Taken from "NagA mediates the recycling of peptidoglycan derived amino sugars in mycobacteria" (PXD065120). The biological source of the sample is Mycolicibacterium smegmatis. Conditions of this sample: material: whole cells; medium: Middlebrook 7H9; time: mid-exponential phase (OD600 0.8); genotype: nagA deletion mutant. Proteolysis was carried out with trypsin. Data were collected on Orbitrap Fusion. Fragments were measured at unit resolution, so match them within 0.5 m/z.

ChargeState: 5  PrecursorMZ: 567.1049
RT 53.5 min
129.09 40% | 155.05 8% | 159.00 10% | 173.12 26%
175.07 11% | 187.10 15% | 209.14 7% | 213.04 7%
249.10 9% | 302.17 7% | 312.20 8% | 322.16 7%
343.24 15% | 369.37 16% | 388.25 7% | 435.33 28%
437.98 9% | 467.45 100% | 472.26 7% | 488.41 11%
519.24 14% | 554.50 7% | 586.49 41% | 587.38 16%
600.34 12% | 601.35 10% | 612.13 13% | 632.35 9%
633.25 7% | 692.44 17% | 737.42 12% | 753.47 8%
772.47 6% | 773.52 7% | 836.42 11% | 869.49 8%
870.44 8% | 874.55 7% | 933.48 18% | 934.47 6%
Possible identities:
1. DAIKFPDVIHALKPDPVTHHQEPAR: 99%
PTMs: none
Share of listed intensity explained: 34%
Cleavages seen: 12 of 24
Protein match: catalase (MSMEI_6071, I7GAC8)
Taxon: Mycolicibacterium smegmatis
Marked peaks: y_1 (175.07) | b_2 (187.10) | y_3 (343.24) | y_6^2 (369.37) | y_7^2 (437.98) | y_4 (472.26) | y_8^2 (488.41) | y_10^2 (586.49) | y_5 (600.34) | y_12^2 (692.44) | y_6 (737.42) | y_20^3 (753.47) | b_14^2 (773.52) | b_8-17 (869.49) | y_7 (874.55)